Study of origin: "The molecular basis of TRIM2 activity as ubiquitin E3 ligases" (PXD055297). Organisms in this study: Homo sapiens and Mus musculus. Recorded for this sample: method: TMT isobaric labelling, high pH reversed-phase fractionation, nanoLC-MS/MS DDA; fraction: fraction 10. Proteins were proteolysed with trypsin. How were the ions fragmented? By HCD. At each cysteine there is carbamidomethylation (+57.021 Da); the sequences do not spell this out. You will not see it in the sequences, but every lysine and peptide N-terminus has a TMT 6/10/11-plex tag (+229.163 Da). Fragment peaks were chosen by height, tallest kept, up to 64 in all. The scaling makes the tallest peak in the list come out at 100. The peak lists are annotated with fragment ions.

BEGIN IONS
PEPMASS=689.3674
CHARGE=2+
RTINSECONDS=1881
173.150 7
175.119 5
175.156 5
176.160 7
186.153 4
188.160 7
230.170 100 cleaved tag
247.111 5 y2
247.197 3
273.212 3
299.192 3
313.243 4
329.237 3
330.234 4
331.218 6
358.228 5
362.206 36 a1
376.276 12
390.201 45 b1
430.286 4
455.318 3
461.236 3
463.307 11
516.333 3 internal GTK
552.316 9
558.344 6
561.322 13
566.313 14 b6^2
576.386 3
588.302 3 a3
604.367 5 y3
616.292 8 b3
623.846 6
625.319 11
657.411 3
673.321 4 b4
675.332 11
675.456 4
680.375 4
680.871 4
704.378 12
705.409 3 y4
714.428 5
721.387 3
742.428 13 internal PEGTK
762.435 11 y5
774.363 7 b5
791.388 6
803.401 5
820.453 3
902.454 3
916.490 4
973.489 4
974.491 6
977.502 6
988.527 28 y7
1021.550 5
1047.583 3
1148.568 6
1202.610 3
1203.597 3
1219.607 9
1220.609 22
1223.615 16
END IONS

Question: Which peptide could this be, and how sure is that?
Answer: CPEGTKPM (95%)

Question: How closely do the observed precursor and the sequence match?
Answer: Compared with the calculated m/z (689.3672), the error amounts to +0.3 ppm.

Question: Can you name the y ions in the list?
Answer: y2, y3, y4, y5 and y7.

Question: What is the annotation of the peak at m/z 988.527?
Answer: The peak at m/z 988.527 is y7: the last 7 residues (PEGTKPM), charge 1+.

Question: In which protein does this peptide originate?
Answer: Ribosome production factor 2 homolog (RPF2, Q9H7B2, Homo sapiens), residues 135 to 142; the same sequence is also encoded elsewhere (other genes: 1).